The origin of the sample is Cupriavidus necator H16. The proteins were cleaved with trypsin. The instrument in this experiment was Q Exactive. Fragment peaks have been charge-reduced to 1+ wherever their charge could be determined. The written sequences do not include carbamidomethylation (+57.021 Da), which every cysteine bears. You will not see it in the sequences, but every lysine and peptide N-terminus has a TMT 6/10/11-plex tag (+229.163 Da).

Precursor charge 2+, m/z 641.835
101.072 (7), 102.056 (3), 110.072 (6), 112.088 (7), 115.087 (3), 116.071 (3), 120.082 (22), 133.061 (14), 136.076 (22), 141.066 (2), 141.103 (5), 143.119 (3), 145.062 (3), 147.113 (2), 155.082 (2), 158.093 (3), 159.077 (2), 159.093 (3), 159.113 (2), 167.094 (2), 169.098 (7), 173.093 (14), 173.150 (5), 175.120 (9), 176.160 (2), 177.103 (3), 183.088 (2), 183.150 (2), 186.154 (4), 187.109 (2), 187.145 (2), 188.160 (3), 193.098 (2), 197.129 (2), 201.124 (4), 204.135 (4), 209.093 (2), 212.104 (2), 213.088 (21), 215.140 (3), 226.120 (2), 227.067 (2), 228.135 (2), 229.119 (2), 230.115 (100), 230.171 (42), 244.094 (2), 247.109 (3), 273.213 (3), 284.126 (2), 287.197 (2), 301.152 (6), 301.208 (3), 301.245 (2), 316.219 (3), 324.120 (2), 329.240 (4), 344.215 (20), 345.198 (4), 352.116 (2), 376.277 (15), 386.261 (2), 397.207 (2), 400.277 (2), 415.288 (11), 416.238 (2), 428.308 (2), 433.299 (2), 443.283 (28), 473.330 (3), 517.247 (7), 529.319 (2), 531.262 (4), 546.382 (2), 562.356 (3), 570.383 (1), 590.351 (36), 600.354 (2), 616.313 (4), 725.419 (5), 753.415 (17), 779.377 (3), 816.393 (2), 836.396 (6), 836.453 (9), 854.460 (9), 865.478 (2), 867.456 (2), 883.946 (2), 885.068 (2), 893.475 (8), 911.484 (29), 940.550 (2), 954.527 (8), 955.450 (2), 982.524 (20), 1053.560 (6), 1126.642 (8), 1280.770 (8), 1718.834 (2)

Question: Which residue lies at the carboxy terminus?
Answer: Asparagine, i.e. N.

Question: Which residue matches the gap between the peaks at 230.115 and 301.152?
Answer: The interval measures 71.037 and matches alanine (A), residue mass 71.037.

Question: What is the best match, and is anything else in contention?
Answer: NVFYTGAAPN, 99%

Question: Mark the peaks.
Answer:
imm(F) 120.08
y1 133.06
imm(Y) 136.08
int(TG-18) 141.07
int(AP-28) 141.10
int(TG) 159.08
int(AP) 169.10
y2-18 212.10
y2-17 213.09
y2 230.12
whole tag 230.17
y3-17 284.13
y3 301.15
a1 316.22
b1 344.22
a2 415.29
b2 443.28
a3 562.36
b3 590.35
a4 725.42
b4 753.42
b5-18 836.45
b5 854.46
b6-18 893.48
b6 911.48
a7 954.53
b7 982.52
b8 1053.56

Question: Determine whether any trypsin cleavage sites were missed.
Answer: Count: 0.